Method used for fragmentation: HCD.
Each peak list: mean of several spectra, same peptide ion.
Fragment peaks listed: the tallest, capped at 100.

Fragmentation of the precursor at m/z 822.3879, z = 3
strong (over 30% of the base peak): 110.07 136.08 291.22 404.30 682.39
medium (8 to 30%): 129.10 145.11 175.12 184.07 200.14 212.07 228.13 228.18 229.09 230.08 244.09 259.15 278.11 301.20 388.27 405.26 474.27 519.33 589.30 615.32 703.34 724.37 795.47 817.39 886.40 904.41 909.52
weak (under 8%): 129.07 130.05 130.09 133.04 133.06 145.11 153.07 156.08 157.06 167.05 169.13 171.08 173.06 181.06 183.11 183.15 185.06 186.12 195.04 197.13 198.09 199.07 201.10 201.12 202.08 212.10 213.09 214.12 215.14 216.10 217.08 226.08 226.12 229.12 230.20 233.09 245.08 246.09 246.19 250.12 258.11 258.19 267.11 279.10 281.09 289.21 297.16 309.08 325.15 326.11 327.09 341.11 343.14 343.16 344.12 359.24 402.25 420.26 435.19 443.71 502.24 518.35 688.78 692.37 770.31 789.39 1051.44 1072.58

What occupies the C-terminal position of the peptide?
K (lysine).

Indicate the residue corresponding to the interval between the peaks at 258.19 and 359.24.
They sit 101.05 apart, and that matches threonine (T) (residue mass 101.05).

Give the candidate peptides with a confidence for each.
[+144.1021]-LTDDNNSM[+15.9949]NNNYNIYDIK[+144.1021]
Conf.: 99%

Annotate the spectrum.
136.08 = immonium Y, 145.11 = intact tag, 184.07 = NS-18 internal, 199.07 = TD-18 internal, 200.14 = NI-28 internal, 201.10 = NN-28 internal, 201.12 = DI-28 internal, 202.08 = NS internal, 217.08 = TD internal, 228.13 = NI internal, 229.09 = NN internal, 229.12 = DI internal, 230.08 = DN internal, 230.20 = a1, 250.12 = NY-28 internal, 258.19 = b1, 278.11 = NY internal, 279.10 = YD internal, 291.22 = y1, 343.14 = NNN internal, 344.12 = DNN internal, 359.24 = b2, 404.30 = y2, 474.27 = b3, 519.33 = y3, 589.30 = b4, 682.39 = y4, 703.34 = b5, 789.39 = a6, 795.47 = y5, 817.39 = b6, 886.40 = b7-18, 904.41 = b7, 909.52 = y6, 1072.58 = y7

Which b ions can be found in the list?
b1, b2, b3, b4, b5, b6 and b7.

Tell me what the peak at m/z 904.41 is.
m/z 904.41 represents b7, namely the first 7 residues (LTDDNNS), charge 1+.

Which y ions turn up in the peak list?
y1, y2, y3, y4, y5, y6 and y7.